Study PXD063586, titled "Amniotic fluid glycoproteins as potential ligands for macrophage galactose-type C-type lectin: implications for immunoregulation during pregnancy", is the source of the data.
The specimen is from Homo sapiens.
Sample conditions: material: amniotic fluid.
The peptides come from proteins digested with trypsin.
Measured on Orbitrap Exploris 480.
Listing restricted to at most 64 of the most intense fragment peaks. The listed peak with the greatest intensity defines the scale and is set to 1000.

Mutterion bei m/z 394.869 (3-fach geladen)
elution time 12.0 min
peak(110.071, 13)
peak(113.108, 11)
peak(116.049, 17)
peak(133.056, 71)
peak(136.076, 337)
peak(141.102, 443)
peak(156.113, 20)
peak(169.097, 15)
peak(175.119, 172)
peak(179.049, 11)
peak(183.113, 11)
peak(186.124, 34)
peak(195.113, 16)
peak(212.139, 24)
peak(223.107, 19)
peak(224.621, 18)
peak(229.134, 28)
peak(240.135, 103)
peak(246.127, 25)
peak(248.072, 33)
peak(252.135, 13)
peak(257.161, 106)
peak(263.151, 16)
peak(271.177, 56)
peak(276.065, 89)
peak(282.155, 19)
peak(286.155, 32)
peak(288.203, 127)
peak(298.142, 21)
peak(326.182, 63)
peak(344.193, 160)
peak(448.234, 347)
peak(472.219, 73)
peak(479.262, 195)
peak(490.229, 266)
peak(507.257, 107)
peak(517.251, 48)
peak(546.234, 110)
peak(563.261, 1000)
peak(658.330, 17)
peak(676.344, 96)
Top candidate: (cam)-KASYLDC(cam)IR (75%); else K(cam)ASYLDC(cam)IR (10%)
The fragments leave the site open.
From protein: Serotransferrin (TF, P02787) | Neutral mass: 1181.585 Da
Peaks accounted for (top candidate):
136.076 imm. Y
175.119 y1+
186.124 b1+
224.621 y3++
240.135 b2-NH3+
248.072 int. DC(cam)-CO
257.161 b2+
271.177 y2-NH3+
276.065 int. DC(cam)
288.203 y2+
326.182 b3-H2O+
344.193 b3+
448.234 y3+
479.262 a4+
490.229 b4-NH3+
507.257 b4+
546.234 y4-NH3+
563.261 y4+
658.330 y5-H2O+
676.344 y5+